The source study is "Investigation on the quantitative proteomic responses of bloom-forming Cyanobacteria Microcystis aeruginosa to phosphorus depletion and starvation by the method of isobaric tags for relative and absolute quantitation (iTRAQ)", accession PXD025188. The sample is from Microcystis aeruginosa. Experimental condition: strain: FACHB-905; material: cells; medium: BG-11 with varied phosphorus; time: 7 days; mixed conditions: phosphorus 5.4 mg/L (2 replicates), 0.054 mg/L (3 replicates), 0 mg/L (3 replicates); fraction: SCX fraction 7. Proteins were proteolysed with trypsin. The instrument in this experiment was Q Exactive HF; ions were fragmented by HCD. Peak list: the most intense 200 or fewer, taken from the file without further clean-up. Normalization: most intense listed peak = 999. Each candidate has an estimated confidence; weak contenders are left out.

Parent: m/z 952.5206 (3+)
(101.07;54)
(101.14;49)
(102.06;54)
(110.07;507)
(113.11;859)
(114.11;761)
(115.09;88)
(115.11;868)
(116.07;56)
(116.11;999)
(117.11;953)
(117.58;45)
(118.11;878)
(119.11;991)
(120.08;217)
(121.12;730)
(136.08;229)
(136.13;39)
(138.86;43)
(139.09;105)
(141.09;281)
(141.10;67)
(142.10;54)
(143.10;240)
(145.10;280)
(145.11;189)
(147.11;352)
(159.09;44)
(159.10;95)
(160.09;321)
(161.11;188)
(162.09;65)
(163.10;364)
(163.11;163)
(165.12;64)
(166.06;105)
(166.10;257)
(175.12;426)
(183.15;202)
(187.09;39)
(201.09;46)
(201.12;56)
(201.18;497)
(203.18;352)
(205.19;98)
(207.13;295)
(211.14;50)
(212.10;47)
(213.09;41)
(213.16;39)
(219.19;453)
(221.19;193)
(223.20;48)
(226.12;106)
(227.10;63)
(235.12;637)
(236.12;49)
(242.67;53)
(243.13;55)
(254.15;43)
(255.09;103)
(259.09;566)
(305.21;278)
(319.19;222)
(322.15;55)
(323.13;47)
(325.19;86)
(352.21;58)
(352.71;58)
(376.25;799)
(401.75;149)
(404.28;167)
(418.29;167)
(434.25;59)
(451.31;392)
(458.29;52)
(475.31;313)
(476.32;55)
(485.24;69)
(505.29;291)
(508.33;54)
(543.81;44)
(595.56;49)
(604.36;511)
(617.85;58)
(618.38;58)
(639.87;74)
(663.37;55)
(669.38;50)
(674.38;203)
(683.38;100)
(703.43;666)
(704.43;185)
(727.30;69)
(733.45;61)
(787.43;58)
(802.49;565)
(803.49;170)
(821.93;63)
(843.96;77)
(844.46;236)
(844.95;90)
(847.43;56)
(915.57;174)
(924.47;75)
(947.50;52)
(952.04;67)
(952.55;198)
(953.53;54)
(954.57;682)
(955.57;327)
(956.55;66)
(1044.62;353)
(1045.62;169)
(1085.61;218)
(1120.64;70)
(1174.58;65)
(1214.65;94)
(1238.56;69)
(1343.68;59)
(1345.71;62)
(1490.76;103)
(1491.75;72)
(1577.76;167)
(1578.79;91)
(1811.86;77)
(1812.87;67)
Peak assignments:
y1 +R 175.12
y8 954.57
y9 +M 1085.61
y10 +E 1214.65
y11 +E 1343.68
y12 +F 1490.76
y13 +S 1577.76
b1 +(+304.21)-A 376.25
b2 +E 505.29
b3 +V 604.36
b4 +V 703.43
b5 +V 802.49
b6 +I 915.57
b7 +E 1044.62
b9^2+ +PH 639.87
b10^2+ +S 683.38
b10-H2O^2+ 674.38
int. PHS 322.15
int. PQV 325.19
int. PHSFEE 727.30
imm(Q) 101.07
imm(E) 102.06
imm(H) 110.07
tag ion 305.21
reporter 113.11
reporter 114.11
reporter 115.11
reporter 116.11
reporter 117.11
reporter 118.11
reporter 119.11
reporter 121.12
b4 13C 704.43
y8 13C 955.57
b7 13C 1045.62
y12 13C 1491.75
Candidate sequences: {"(+304.21)-AEVVVIEPHSFEEMPQVIQTLR": "90%"}
Mods: an iTRAQ 8-plex tag on the N-terminus
Formula: C121[13C]7H207N32[15N]O38S
Calculated monoisotopic mass: 2854.5206 Da
Precursor mass error: +6.8 ppm
Cleavages seen: 14 of 21
Residues the ladder does not order: P8-H9, P15-L21